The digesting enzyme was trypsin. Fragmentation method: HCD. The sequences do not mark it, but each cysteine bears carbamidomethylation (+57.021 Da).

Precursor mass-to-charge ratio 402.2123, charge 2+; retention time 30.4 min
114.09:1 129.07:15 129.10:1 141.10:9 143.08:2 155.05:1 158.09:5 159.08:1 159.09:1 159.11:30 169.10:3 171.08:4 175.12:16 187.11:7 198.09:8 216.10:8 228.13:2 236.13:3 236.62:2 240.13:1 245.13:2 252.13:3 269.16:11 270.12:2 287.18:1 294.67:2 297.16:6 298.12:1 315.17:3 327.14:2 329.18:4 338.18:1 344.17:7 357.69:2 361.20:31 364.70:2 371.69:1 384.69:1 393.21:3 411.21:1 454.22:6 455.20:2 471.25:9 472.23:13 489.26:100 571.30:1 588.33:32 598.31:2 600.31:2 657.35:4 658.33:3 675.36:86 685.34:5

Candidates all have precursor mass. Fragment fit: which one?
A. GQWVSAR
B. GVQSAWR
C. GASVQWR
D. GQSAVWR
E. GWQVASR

Answer C: GASVQWR. Matched b and y ions per candidate: 1 for A, 2 for B, 10 for C, 2 for D and 1 for E.

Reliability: secure, 99%
Matched peaks: 129.07 [b2], 158.09 [y1-NH3], 159.08 [AS internal], 159.09 [imm. W], 159.11 [SV-CO internal], 169.10 [SV-H2O internal], 175.12 [y1], 187.11 [SV internal], 198.09 [b3-H2O], 216.10 [b3], 228.13 [VQ internal], 294.67 [y4++], 297.16 [b4-H2O], 315.17 [b4], 329.18 [y5-H2O++], 338.18 [y5++], 344.17 [y2-NH3], 361.20 [y2], 364.70 [y6-H2O++], 393.21 [p-H2O++], 471.25 [y3-H2O], 472.23 [y3-NH3], 489.26 [y3], 571.30 [y4-NH3], 588.33 [y4], 657.35 [y5-H2O], 658.33 [y5-NH3], 675.36 [y5]